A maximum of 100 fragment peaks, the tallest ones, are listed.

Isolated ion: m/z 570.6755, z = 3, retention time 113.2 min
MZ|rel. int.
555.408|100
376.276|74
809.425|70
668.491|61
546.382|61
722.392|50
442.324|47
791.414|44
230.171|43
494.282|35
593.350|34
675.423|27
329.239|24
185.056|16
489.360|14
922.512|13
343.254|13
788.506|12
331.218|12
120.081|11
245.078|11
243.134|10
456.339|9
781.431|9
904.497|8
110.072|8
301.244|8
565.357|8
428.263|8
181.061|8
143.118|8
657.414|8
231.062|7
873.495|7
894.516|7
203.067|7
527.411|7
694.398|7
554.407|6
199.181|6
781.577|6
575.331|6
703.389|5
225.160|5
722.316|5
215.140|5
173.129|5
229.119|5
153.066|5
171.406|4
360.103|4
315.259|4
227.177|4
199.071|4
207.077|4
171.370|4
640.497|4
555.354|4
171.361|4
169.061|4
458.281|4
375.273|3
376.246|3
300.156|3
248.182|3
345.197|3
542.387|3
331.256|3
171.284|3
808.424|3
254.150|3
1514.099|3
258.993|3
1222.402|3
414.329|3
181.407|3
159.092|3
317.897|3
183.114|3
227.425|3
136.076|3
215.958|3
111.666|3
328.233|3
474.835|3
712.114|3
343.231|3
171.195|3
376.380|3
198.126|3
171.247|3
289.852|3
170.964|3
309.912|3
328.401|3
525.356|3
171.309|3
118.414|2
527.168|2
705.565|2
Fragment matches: 376.28: y1 +K(tmt); 489.36: y2 +I; 546.38: y3 +G; 675.42: y4 +E; 788.51: y5 +L; 331.22: b1 +(tmt)-T; 494.28: b2 +Y; 593.35: b3 +V; 722.39: b4 +E; 809.43: b5 +S; 922.51: b6 +I; 657.41: y4-H2O; 791.41: b5-H2O; 904.50: b6-H2O; 565.36: a3; 694.40: a4; 781.43: a5; 894.52: a6; 199.18: internal IL-CO; 215.14: internal LE-CO; 227.18: internal IL; 229.12: internal VE; 243.13: internal LE; 300.16: internal LEG; 136.08: imm. Y; 230.17: whole tag
Best match: (tmt)-TYVESILEGIK(tmt)
Reliability: 0.99
Runners-up: n/a
Modified residues: a TMT 6/10/11-plex tag on the N-terminus and a TMT 6/10/11-plex tag on K11; Molecular formula: C73[13C]8H134N14[15N]2O23; Calculated monoisotopic mass: 1709.0017 Da; Explained intensity: 51%; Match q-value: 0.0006; Protein: N6-Methyl-AMP deaminase (MAPDA, Q6DHV7); Taxon: Homo sapiens; Order taken from the database: none

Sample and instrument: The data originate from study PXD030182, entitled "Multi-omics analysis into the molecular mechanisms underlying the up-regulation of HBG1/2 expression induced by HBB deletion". This one is from Homo sapiens. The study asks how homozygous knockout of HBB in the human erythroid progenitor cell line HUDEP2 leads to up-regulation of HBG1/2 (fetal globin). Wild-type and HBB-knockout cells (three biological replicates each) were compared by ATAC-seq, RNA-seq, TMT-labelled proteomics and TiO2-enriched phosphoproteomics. Sample details: strain: HUDEP2; material: cells; mixed conditions: wild type and HBB knockout. The proteins underwent trypsin digestion. Spectra were recorded on LTQ Orbitrap using HCD fragmentation.